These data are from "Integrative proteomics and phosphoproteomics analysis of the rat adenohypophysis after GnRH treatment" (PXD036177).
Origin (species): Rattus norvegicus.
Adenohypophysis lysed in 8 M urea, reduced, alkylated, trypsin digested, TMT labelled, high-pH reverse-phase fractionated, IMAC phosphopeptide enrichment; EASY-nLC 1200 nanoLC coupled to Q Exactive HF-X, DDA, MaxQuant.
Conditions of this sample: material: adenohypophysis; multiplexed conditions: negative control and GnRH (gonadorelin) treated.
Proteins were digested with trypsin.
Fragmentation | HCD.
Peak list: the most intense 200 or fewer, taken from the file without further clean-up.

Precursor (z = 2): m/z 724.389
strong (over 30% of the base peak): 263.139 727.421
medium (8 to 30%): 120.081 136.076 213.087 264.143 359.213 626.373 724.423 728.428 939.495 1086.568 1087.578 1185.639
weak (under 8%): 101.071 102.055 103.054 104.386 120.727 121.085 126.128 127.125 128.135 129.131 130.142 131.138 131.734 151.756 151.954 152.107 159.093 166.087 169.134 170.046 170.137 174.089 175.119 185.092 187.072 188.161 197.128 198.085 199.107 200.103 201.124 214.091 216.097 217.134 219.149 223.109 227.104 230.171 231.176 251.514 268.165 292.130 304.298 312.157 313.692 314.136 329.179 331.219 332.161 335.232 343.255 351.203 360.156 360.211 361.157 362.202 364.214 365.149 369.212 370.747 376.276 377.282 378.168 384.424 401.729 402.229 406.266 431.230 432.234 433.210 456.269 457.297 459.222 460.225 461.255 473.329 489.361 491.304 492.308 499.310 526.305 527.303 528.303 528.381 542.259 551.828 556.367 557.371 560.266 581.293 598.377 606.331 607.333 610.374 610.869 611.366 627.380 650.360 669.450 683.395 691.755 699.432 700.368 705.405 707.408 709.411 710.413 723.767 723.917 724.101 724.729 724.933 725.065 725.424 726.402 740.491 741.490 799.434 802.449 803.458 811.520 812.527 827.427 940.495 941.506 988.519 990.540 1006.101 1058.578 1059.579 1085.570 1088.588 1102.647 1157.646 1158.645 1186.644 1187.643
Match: [+229.1629]-EPAVTPDFVPF, high
Calculated monoisotopic mass: 1446.7598 Da | Matched intensity: 71% | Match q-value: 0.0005 | Neutral mass: 1446.763 Da | Peptide ends: one end was not made by the enzyme
Annotation: 102.06 -> immonium E, 120.08 -> immonium F, 121.09 -> immonium F 13C, 126.13 -> reporter ion, 127.13 -> reporter ion, 128.14 -> reporter ion, 129.13 -> reporter ion, 130.14 -> reporter ion, 131.14 -> reporter ion, 166.09 -> y1, 169.13 -> internal VP-CO, 170.14 -> internal VP-CO 13C, 185.09 -> internal PD-CO, 197.13 -> internal VP, 199.11 -> internal TP, 201.12 -> internal VT, 213.09 -> internal PD, 214.09 -> internal PD 13C, 230.17 -> intact tag, 231.18 -> intact tag 13C, 263.14 -> y2, 264.14 -> y2 13C, 268.17 -> internal PAV, 314.14 -> internal TPD, 331.22 -> a1, 359.21 -> b1, 360.16 -> internal PDF, 361.16 -> internal PDF 13C, 369.21 -> internal PAVT, 456.27 -> b2, 459.22 -> internal PDFV, 460.23 -> internal PDFV 13C, 499.31 -> a3, 527.30 -> b3, 528.30 -> b3 13C, 581.29 -> internal PAVTPD, 598.38 -> a4, 626.37 -> b4, 627.38 -> b4 13C, 709.41 -> b5-H2O, 710.41 -> b5-H2O 13C, 727.42 -> b5, 728.43 -> b5 13C, 939.50 -> b7, 940.50 -> b7 13C, 941.51 -> b7 13C2, 1058.58 -> a8, 1059.58 -> a8 13C, 1086.57 -> b8, 1087.58 -> b8 13C, 1088.59 -> b8 13C2, 1157.65 -> a9, 1158.65 -> a9 13C, 1185.64 -> b9, 1186.64 -> b9 13C, 1187.64 -> b9 13C2